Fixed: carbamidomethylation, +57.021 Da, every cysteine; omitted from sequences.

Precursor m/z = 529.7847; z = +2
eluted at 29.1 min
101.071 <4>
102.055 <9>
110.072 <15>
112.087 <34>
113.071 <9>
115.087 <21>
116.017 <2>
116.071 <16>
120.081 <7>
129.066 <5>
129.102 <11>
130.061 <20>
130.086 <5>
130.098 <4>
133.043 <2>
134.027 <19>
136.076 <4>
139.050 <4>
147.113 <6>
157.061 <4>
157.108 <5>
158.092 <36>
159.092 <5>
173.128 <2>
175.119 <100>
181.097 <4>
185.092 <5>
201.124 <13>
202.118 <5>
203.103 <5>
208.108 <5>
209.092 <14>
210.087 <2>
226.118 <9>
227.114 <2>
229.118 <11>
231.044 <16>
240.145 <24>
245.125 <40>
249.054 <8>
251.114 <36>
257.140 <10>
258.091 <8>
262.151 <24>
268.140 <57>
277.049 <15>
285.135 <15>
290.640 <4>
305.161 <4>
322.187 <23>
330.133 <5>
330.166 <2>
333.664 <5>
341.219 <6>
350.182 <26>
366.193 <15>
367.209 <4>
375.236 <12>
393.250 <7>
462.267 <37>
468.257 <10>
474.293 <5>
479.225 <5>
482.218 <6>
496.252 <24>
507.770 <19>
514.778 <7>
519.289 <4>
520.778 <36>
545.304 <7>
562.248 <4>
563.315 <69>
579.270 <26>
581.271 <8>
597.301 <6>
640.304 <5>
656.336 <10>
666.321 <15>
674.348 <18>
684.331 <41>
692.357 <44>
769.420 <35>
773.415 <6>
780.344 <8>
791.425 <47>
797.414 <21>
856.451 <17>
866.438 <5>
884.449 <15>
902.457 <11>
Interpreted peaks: 101.07 -> immonium Q; 102.06 -> immonium E; 112.09 -> immonium R-NH3; 157.11 -> y1-H2O; 158.09 -> y1-NH3; 173.13 -> int. SI-CO; 175.12 -> y1; 201.12 -> int. SI; 229.12 -> int. VE; 240.15 -> a2; 245.13 -> y2-NH3; 251.11 -> b2-NH3; 262.15 -> y2; 268.14 -> b2; 290.64 -> b5-NH3++; 330.17 -> int. VET; 333.66 -> b6-H2O++; 350.18 -> b3-NH3; 367.21 -> b3; 375.24 -> y3; 462.27 -> y4; 468.26 -> a4; 479.23 -> b4-NH3; 496.25 -> b4; 520.78 -> parent-H2O++; 545.30 -> y5-H2O; 563.32 -> y5; 597.30 -> b5; 656.34 -> a6; 666.32 -> b6-H2O; 674.35 -> y6-H2O; 684.33 -> b6; 692.36 -> y6; 769.42 -> a7; 773.42 -> y7-H2O; 791.43 -> y7; 797.41 -> b7; 856.45 -> a8; 866.44 -> b8-H2O; 884.45 -> b8
Possible sequences:
* (pyro)-QRVETSISR: 99%
Molecular formula: C43H75N15O16
Theoretical neutral mass: 1057.5516 Da
Precursor mass error: +3.0 ppm
Matched intensity: 67%
Bond coverage: 7 of 8
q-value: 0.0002
Source protein: C4a anaphylatoxin (LOC100059239, A0A9L0R7H5)
Location: 1166-1174
Species: Equus caballus
Observed mass: 1057.555 Da

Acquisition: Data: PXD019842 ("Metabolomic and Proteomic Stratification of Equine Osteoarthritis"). The origin of the sample is Equus caballus. Sample conditions: material: synovial fluid; extract: ProteoMiner depleted. The proteins had been digested by trypsin. What were the spectra measured on? Q Exactive.